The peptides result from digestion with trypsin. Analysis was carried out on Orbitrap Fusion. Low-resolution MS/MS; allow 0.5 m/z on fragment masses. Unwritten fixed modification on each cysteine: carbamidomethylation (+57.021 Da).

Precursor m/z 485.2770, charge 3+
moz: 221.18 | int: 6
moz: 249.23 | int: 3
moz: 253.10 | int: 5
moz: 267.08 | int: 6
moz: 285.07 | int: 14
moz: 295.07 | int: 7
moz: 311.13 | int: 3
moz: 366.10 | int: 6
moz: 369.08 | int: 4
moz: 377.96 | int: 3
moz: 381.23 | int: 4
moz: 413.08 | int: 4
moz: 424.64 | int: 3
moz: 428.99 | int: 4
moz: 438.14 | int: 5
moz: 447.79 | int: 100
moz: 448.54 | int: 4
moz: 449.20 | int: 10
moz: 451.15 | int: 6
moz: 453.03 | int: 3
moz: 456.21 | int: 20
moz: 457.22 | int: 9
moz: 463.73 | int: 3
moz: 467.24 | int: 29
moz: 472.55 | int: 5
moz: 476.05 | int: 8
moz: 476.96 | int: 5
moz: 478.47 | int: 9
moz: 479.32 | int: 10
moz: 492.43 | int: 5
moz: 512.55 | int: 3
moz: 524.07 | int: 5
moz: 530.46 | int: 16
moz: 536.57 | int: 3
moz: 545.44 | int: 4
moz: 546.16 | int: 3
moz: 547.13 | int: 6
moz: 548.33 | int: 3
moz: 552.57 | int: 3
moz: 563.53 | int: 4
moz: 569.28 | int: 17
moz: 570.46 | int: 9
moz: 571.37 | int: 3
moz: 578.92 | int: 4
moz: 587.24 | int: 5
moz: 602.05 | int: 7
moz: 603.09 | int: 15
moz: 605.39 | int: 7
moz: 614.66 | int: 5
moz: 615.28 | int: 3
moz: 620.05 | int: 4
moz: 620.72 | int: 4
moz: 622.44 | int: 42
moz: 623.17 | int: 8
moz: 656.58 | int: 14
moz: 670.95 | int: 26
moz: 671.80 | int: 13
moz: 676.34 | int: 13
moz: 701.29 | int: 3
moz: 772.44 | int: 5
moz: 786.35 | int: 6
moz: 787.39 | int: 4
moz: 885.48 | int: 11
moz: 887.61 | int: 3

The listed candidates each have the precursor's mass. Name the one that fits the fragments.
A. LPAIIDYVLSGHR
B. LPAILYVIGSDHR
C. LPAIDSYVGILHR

A

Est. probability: 99%
Peaks accounted for: 285.07 = y5²⁺; 369.08 = y3; 447.79 = y12³⁺; 456.21 = y4; 479.32 = parent-H2O³⁺; 530.46 = y9²⁺; 569.28 = y5; 622.44 = y11²⁺; 670.95 = y12²⁺; 786.35 = b7; 885.48 = b8